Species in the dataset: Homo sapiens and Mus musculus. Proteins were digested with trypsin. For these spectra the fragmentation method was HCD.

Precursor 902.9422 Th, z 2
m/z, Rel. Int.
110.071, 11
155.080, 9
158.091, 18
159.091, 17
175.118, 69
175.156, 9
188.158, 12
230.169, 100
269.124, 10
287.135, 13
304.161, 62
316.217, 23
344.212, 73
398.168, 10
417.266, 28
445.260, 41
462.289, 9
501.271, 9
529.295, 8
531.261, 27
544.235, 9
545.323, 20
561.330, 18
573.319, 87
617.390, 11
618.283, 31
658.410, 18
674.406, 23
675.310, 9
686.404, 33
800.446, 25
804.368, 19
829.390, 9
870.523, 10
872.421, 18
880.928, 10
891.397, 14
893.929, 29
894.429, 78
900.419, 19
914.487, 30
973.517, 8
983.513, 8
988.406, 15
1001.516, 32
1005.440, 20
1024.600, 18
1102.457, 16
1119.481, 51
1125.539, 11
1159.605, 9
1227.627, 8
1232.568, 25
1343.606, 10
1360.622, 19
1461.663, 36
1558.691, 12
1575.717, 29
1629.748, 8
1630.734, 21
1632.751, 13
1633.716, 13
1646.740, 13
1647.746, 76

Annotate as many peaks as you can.
175.118 → y1 +R
304.161 → y2 +E
618.283 → y5 +GQE
804.368 → y6 +W
891.397 → y7 +S
1005.440 → y8 +N
1119.481 → y9 +N
1232.568 → y10 +I
1360.622 → y11 +Q
1461.663 → y12 +T
344.212 → b1 +[TMT6plex]-N
445.260 → b2 +T
573.319 → b3 +Q
686.404 → b4 +I
800.446 → b5 +N
914.487 → b6 +N
1001.516 → b7 +S
158.091 → y1-NH3
287.135 → y2-NH3
544.235 → y4-NH3
988.406 → y8-NH3
1102.457 → y9-NH3
1343.606 → y11-NH3
983.513 → b7-H2O
316.217 → a1
417.266 → a2
545.323 → a3
658.410 → a4
893.929 → precursor-H2O²⁺
894.429 → precursor-NH3²⁺
159.091 → imm. W
230.169 → intact tag

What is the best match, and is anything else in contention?
#1 [TMT6plex]-NTQINNSWGQEER, 99%

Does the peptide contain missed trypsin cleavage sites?
It has none.

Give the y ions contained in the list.
y1, y2, y5, y6, y7, y8, y9, y10, y11 and y12.